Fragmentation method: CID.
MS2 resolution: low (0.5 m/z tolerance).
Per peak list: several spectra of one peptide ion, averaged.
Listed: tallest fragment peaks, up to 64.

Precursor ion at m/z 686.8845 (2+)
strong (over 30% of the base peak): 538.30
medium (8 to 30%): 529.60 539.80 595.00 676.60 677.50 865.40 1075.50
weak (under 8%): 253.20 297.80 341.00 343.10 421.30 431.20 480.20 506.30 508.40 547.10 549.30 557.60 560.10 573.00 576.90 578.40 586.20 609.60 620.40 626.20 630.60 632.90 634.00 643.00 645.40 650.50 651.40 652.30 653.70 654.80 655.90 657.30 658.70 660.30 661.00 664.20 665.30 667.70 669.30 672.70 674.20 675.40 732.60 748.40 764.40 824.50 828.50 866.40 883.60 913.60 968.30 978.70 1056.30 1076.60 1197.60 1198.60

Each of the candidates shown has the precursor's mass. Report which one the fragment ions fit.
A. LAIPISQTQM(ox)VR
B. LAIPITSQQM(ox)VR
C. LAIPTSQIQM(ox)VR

The peptide is LAIPITSQQM(ox)VR (B). b and y ions that find a matching peak: 13 for A, 15 for B and 10 for C.

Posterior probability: 0.99
Fragment ions: [(549.30, "y4"), (677.50, "y5 +Q"), (764.40, "y6 +S"), (865.40, "y7 +T"), (1075.50, "y9 +PI"), (538.30, "y9^2"), (595.00, "y10^2 +I"), (824.50, "b8"), (1198.60, "b11 +QM(ox)V"), (660.30, "y5-NH3"), (866.40, "y7+i"), (1076.60, "y9+i")]